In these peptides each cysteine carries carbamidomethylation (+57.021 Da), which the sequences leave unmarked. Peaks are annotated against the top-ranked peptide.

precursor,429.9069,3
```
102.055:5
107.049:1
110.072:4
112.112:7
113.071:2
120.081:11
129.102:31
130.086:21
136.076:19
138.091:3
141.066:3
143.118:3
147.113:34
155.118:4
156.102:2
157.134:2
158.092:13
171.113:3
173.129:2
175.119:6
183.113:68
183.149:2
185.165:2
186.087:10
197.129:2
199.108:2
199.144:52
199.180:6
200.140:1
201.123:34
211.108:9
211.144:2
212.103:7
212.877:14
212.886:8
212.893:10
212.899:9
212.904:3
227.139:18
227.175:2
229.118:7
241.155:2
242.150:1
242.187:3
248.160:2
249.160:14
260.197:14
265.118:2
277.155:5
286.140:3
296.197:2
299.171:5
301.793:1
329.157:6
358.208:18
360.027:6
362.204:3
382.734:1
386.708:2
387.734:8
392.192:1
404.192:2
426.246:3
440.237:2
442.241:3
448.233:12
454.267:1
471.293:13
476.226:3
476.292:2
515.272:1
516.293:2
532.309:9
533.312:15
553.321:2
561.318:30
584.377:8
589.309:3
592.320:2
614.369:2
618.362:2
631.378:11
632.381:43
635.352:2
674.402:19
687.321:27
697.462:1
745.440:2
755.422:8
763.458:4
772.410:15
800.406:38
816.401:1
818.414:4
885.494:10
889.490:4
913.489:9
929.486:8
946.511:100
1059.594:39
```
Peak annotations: y_1 +K 147.113, y_2 +L 260.197, y_4 +PN 471.293, y_5 +F 618.362, y_6++ +R 387.734, y_7 +D 889.490, y_8 +G 946.511, y_9 +I 1059.594, b_2 +EV 229.118, y_1-H2O 129.102, y_1-NH3 130.086, y_2-H2O 242.187, y_4-NH3 454.267, y_8-NH3 929.486, b_2-H2O 211.108, a_1 102.055, a_2 201.123, int. IGD 286.140, int. GDR 329.157, int. IGDR 442.241, int. GDRF 476.226, int. RFPN 515.272, imm F 120.081
Likeliest peptide: EVIGDRFPNLK (99%)
Precursor error: +0.5 ppm; Matched intensity: 36%; Bond coverage: 8 of 10; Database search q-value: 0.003; Observed mass: 1286.699 Da; Order not shown by the fragments: E1-V2, P8-N9

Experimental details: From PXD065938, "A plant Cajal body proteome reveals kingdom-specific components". Source organism: Nicotiana benthamiana. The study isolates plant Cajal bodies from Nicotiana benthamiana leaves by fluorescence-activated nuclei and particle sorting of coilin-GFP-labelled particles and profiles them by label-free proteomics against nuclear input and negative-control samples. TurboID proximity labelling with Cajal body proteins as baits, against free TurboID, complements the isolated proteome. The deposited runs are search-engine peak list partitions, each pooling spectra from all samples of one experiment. Digestion protease: trypsin. Peaks come from MaxQuant's processed lists, in which most multiply charged fragments are given as 1+.